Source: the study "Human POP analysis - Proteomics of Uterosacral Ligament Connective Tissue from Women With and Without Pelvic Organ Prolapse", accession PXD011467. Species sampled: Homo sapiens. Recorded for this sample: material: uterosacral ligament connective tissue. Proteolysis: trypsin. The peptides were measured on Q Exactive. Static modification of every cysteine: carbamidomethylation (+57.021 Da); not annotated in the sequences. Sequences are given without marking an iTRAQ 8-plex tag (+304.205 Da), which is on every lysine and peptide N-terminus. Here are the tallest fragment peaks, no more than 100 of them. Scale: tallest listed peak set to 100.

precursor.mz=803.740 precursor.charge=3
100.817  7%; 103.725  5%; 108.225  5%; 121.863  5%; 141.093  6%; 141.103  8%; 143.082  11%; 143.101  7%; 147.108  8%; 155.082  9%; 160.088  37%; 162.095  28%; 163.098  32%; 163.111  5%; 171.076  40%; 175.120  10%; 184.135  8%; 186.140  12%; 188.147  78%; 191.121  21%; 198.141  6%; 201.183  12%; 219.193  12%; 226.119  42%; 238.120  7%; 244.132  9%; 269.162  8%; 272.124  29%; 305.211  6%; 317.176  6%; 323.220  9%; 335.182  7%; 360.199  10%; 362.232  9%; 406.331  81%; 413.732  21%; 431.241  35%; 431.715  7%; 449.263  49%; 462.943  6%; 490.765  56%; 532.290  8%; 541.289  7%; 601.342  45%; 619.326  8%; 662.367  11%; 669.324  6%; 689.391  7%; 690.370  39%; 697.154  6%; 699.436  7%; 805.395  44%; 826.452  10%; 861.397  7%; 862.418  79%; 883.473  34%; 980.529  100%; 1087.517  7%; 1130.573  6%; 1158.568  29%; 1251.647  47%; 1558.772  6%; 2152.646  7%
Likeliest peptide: GSP[Oxidation]GADGPAGAP[Oxidation]GTPGPQGIAGQR
Match confidence: moderate, 70%
Alternatives: something else [very weak, 30%]
Neutral mass: 2408.198 Da
Peak identities: 143.082 = P[Oxidation]G-CO internal, 155.082 = GP internal, 171.076 = P[Oxidation]G internal, 175.120 = y1, 226.119 = PQ internal, 272.124 = P[Oxidation]GT internal, 305.211 = cleaved tag, 360.199 = y3, 362.232 = b1, 413.732 = y8++, 431.241 = y4, 449.263 = b2, 490.765 = y10++, 532.290 = y11-H2O++, 541.289 = y11++, 601.342 = y6, 619.326 = b4, 690.370 = b5, 805.395 = b6, 826.452 = y8, 862.418 = b7, 883.473 = y9, 980.529 = y10, 1087.517 = b10, 1130.573 = a11, 1158.568 = b11, 1251.647 = y13